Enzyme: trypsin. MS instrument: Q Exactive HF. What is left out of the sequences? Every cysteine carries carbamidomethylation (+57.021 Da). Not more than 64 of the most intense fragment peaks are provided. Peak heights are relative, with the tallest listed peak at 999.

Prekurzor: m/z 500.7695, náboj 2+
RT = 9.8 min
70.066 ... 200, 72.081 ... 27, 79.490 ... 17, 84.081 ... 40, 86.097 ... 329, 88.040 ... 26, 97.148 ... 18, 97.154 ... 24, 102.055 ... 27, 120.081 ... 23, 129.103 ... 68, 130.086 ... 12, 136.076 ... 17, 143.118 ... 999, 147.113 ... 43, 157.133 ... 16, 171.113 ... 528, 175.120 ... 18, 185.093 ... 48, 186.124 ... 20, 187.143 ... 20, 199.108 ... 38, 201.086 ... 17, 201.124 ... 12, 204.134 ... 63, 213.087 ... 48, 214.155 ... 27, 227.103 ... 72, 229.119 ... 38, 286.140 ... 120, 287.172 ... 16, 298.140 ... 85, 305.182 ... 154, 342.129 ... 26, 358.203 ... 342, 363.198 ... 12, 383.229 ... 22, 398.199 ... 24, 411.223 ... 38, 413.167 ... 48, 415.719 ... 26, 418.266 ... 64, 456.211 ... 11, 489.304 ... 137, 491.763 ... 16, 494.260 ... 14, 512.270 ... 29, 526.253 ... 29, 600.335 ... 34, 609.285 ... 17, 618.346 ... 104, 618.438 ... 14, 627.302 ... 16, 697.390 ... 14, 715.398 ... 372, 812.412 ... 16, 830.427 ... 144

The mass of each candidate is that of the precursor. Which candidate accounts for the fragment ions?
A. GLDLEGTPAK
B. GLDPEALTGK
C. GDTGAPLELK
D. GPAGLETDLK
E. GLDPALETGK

Best fit: B
The b and y ion matches total 7 for A, 12 for B, 1 for C, 1 for D and 10 for E.

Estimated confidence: secure
Explained peaks:
imm P 70.066
imm K-NH3 84.081
imm L/I 86.097
imm D 88.040
imm E 102.055
y1-H2O 129.103
y1-NH3 130.086
a2 143.118
y1 147.113
b2 171.113
internal-DP-CO 185.093
y2-H2O 186.124
internal-PE-CO 199.108
internal-EA 201.086
internal-LD-CO 201.124
y2 204.134
internal-DP 213.087
internal-PE 227.103
internal-LD 229.119
b3 286.140
y3-H2O 287.172
internal-PEA 298.140
y3 305.182
internal-DPE 342.129
y7(2+) 358.203
internal-PEAL 411.223
internal-DPEA 413.167
y8(2+) 415.719
y4 418.266
y5 489.304
precursor-H2O(2+) 491.763
internal-PEALT 512.270
y6-H2O 600.335
y6 618.346
y7-H2O 697.390
y7 715.398
y8-H2O 812.412
y8 830.427